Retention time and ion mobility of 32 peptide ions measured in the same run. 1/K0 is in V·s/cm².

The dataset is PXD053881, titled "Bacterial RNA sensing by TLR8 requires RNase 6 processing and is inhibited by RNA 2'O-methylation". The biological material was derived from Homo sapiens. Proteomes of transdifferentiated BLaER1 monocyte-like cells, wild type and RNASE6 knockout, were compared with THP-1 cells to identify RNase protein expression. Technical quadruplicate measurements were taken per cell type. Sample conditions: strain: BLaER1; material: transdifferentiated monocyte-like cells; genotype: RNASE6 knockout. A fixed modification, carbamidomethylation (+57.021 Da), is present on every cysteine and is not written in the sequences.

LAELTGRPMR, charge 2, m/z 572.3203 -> 1/K0 0.924, RT 19.6 min
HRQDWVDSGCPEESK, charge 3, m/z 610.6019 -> 1/K0 0.832, RT 12.4 min
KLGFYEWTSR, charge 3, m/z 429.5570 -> 1/K0 0.730, RT 49.9 min
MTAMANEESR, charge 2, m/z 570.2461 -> 1/K0 0.885, RT 9.3 min
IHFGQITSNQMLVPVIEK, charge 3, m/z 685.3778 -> 1/K0 0.925, RT 74.9 min
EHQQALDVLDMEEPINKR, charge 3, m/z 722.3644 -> 1/K0 0.981, RT 55.4 min
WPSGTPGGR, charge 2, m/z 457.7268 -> 1/K0 0.778, RT 18.4 min
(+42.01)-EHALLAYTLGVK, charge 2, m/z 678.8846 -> 1/K0 0.973, RT 69.8 min
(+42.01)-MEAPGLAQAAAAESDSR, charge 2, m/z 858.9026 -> 1/K0 1.158, RT 69.0 min
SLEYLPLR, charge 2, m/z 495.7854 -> 1/K0 0.834, RT 57.4 min
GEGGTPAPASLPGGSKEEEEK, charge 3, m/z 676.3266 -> 1/K0 0.868, RT 20.8 min
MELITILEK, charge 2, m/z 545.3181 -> 1/K0 0.899, RT 75.7 min
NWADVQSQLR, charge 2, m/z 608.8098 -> 1/K0 0.898, RT 46.9 min
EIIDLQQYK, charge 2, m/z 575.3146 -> 1/K0 0.896, RT 52.4 min
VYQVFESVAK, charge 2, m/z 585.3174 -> 1/K0 0.909, RT 47.4 min
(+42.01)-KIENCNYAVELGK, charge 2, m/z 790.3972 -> 1/K0 1.048, RT 42.2 min
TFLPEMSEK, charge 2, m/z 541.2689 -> 1/K0 0.876, RT 46.3 min
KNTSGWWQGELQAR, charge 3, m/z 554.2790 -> 1/K0 0.813, RT 45.8 min
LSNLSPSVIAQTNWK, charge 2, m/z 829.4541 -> 1/K0 1.059, RT 67.0 min
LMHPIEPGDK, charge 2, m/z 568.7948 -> 1/K0 0.898, RT 15.4 min
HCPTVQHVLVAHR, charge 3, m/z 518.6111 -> 1/K0 0.846, RT 9.8 min
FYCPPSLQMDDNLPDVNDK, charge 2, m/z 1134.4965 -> 1/K0 1.241, RT 73.3 min
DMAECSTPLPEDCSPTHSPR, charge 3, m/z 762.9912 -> 1/K0 0.899, RT 35.0 min
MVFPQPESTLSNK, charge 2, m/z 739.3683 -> 1/K0 1.004, RT 54.0 min
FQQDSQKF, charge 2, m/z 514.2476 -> 1/K0 0.832, RT 14.8 min
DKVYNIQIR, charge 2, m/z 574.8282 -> 1/K0 0.888, RT 31.5 min
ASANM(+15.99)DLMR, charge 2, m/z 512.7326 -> 1/K0 0.839, RT 12.7 min
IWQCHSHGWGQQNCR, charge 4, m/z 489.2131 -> 1/K0 0.761, RT 14.4 min
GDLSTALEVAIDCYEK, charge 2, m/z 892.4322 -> 1/K0 1.110, RT 85.5 min
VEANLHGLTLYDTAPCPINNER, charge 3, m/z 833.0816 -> 1/K0 0.924, RT 65.8 min
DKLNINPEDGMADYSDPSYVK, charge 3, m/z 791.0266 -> 1/K0 0.941, RT 62.1 min
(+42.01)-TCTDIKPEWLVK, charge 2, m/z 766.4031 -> 1/K0 1.060, RT 62.5 min